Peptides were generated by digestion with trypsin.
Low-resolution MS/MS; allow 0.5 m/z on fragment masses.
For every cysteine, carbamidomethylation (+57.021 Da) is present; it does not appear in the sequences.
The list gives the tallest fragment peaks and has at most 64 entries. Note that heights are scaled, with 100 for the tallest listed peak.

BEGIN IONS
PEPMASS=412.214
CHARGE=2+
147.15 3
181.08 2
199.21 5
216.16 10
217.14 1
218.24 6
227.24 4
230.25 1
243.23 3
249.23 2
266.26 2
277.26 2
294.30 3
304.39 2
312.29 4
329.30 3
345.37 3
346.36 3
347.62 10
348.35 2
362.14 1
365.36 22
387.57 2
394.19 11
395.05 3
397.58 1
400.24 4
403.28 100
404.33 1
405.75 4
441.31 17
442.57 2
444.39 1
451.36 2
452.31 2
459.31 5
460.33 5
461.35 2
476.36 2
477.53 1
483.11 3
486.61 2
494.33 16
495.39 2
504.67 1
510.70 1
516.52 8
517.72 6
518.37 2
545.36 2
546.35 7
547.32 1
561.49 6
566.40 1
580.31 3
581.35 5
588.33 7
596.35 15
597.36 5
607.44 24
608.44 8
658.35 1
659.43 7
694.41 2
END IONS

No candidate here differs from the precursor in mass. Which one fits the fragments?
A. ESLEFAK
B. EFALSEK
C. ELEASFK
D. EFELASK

Option: A; peptide: ESLEFAK. Ion matches (b and y): 10 for A, 8 for B, 7 for C and 6 for D.

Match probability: 0.99
Annotated peaks: 147.15 y1, 199.21 b2-H2O, 218.24 y2, 312.29 b3-H2O, 347.62 y6^2, 365.36 y3, 403.28 p-H2O^2, 441.31 b4-H2O, 459.31 b4, 494.33 y4, 495.39 y4 13C, 588.33 b5-H2O, 607.44 y5, 608.44 y5 13C, 659.43 b6-H2O